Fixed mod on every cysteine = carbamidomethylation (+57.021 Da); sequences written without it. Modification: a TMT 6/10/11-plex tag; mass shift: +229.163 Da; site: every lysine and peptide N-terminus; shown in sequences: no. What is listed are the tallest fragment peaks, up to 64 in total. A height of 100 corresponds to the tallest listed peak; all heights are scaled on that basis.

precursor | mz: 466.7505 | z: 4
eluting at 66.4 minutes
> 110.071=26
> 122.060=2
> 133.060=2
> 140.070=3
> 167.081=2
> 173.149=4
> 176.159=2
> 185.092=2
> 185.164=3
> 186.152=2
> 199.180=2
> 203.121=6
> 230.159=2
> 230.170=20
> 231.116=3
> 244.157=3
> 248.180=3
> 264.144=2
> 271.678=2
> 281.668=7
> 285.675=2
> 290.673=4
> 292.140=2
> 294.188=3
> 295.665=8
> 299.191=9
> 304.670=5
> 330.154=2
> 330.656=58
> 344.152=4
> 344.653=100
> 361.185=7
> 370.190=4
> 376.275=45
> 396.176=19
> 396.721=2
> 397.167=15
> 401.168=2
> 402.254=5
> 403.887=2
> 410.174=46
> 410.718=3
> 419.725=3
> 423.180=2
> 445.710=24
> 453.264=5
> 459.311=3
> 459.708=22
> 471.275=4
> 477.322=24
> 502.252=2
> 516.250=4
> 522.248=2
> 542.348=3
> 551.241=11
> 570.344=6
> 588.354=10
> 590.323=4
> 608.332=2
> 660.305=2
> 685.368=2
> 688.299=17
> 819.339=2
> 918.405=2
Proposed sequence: S[Phospho]PGHMVILDQTK - 99%
Modified residues: phosphorylation on S1
Chemical formula: C73[13C]8H137N18[15N]2O25PS
Theoretical neutral mass: 1862.9731 Da
Precursor error: -0.1 ppm
From protein: SAFB-like transcription modulator (SLTM, Q9NWH9)
Position in protein: 553-564
Order not fixed by the main ion series: P2-G3, L8-Q10
Annotated peaks:
> 110.071=26 (imm(H))
> 122.060=2 (none)
> 133.060=2 (none)
> 140.070=3 (none)
> 167.081=2 (none)
> 173.149=4 (none)
> 176.159=2 (none)
> 185.092=2 (none)
> 185.164=3 (none)
> 186.152=2 (none)
> 199.180=2 (none)
> 203.121=6 (internal MV-CO)
> 230.159=2 (y2-H2O^2+)
> 230.170=20 (cleaved tag)
> 231.116=3 (internal MV)
> 244.157=3 (none)
> 248.180=3 (none)
> 264.144=2 (none)
> 271.678=2 (none)
> 281.668=7 (none)
> 285.675=2 (none)
> 290.673=4 (none)
> 292.140=2 (internal PGH)
> 294.188=3 (y3-H2O^2+)
> 295.665=8 (b4-H3PO4^2+)
> 299.191=9 (none)
> 304.670=5 (none)
> 330.154=2 (none)
> 330.656=58 (none)
> 344.152=4 (none)
> 344.653=100 (b4^2+)
> 361.185=7 (b5-H3PO4^2+)
> 370.190=4 (none)
> 376.275=45 (y1)
> 396.176=19 (none)
> 396.721=2 (none)
> 397.167=15 (b1)
> 401.168=2 (b5-H2O^2+)
> 402.254=5 (none)
> 403.887=2 (none)
> 410.174=46 (b5^2+)
> 410.718=3 (b6-H3PO4^2+)
> 419.725=3 (none)
> 423.180=2 (internal PGHM)
> 445.710=24 (none)
> 453.264=5 (b3-H3PO4)
> 459.311=3 (y2-H2O)
> 459.708=22 (b6^2+)
> 471.275=4 (none)
> 477.322=24 (y2)
> 502.252=2 (none)
> 516.250=4 (b7^2+)
> 522.248=2 (internal PGHMV)
> 542.348=3 (none)
> 551.241=11 (b3)
> 570.344=6 (none)
> 588.354=10 (y3-NH3)
> 590.323=4 (b4-H3PO4)
> 608.332=2 (none)
> 660.305=2 (a4)
> 685.368=2 (none)
> 688.299=17 (b4)
> 819.339=2 (b5)
> 918.405=2 (b6)

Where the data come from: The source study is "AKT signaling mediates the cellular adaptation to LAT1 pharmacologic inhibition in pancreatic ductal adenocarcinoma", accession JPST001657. The sample was prepared from Homo sapiens. Proteins were digested with trypsin. The mass spectrometer was Q Exactive.